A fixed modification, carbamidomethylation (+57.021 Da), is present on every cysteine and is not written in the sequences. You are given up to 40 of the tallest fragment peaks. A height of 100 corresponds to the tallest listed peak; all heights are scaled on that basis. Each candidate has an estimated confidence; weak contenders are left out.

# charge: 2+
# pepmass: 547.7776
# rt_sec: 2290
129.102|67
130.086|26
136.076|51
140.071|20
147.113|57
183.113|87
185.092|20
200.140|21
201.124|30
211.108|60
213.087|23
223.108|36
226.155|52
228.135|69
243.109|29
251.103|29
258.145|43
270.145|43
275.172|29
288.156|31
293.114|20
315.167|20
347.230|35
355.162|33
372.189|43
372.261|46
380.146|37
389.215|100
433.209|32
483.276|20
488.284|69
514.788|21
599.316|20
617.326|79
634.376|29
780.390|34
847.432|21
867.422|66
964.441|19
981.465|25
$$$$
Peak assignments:
  147.113 y1
  275.172 y2
  389.215 y3
  488.284 y4
  617.326 y5
  780.390 y6
  867.422 y7
  981.465 y8
  228.135 b2
  315.167 b3
  129.102 y1-H2O
  130.086 y1-NH3
  258.145 y2-NH3
  372.189 y3-NH3
  599.316 y5-H2O
  964.441 y8-NH3
  211.108 b2-NH3
  200.140 a2
  223.108 internal SY-CO
  243.109 internal NQ
  251.103 internal SY
  293.114 internal YE
  380.146 internal SYE
  136.076 imm. Y
What it could be:
1. LNSYEVNQK (confidence 99%)
Modified residues: none; Formula: C47H75N13O17; Monoisotopic mass: 1093.5404 Da; Mass error: +0.2 ppm; Matched intensity: 66%; Cleavages seen: 8 of 8; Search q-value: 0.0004; Protein's organism: Fusobacterium nucleatum; Measured neutral mass: 1093.541 Da; Residues whose order the peaks leave open: none

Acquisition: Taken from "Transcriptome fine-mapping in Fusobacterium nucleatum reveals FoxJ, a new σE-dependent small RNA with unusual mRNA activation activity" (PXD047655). Taxonomy: Fusobacterium nucleatum subsp. nucleatum ATCC 23726. Conditions of this sample: strain: ATCC 23726; material: cells; genome: NZ_CP028109.1. Protease: trypsin. Fragmentation was carried out by HCD, with Orbitrap Fusion as the instrument.